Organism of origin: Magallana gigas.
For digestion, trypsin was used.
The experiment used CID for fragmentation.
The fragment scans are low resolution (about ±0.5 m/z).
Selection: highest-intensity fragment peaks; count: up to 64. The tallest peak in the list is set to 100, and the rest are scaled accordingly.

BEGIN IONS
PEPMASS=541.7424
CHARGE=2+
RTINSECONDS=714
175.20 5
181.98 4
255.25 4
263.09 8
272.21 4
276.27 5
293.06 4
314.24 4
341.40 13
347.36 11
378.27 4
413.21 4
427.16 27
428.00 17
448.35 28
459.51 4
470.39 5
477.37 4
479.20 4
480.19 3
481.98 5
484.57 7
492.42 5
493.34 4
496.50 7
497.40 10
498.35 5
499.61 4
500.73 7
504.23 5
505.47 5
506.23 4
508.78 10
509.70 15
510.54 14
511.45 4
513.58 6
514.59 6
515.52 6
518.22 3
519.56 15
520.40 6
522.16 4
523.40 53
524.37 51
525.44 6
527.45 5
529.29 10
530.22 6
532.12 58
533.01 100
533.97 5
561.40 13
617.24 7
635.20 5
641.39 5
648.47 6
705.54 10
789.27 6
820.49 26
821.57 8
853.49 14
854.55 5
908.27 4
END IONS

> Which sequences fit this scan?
{"DM(ox)DGSITATR": "99%"}

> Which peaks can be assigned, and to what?
175.20: y1, 276.27: y2, 347.36: y3, 448.35: y4, 561.40: y5, 648.47: y6, 705.54: y7, 820.49: y8, 263.09: b2, 378.27: b3, 522.16: b5, 504.23: b5-H2O, 617.24: b6-H2O, 533.01: precursor-H2O++, 821.57: y8 isotope

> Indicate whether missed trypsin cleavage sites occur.
Zero missed sites.

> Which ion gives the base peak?
That's precursor-H2O++ at m/z 533.01, in other words the whole peptide after loss of water.

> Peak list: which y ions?
y1, y2, y3, y4, y5, y6, y7 and y8.